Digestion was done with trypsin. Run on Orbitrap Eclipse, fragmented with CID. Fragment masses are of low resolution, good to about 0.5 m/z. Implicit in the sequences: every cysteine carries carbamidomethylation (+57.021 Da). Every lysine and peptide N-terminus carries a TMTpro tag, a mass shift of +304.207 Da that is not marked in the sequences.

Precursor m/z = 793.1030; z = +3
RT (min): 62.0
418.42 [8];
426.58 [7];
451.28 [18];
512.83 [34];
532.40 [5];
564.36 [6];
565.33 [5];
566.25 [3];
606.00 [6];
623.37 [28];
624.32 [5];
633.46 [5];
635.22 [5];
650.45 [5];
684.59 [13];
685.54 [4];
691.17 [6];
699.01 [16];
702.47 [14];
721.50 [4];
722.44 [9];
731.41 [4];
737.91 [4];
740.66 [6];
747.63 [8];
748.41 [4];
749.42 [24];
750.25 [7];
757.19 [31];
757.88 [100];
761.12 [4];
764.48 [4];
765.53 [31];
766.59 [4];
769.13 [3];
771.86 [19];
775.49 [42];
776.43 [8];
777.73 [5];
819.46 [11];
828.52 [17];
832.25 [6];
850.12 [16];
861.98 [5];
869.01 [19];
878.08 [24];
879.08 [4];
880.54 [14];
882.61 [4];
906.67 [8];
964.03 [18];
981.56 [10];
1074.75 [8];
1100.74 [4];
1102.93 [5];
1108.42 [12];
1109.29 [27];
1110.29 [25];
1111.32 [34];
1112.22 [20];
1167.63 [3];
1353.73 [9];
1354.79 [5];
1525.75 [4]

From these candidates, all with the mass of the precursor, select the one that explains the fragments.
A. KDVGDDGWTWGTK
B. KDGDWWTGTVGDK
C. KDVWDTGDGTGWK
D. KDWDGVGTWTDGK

B, which is KDGDWWTGTVGDK. The counts of b and y ions that match are 6 for A, 20 for B, 7 for C and 9 for D.

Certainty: near certain, 99%
Peak annotations:
| m/z | ion |
|---|---|
| 451.28 | y1 |
| 512.83 | b4 2+ |
| 606.00 | b5 2+ |
| 623.37 | y3 |
| 624.32 | y3 13C |
| 699.01 | b6 2+ |
| 722.44 | y4 |
| 749.42 | b7 2+ |
| 819.46 | b9-H2O 2+ |
| 828.52 | b9 2+ |
| 869.01 | b10-H2O 2+ |
| 878.08 | b10 2+ |
| 880.54 | y6 |
| 906.67 | b11 2+ |
| 964.03 | b12 2+ |
| 981.56 | y7 |
| 1167.63 | y8 |
| 1353.73 | y9 |
| 1354.79 | y9 13C |
| 1525.75 | y11 |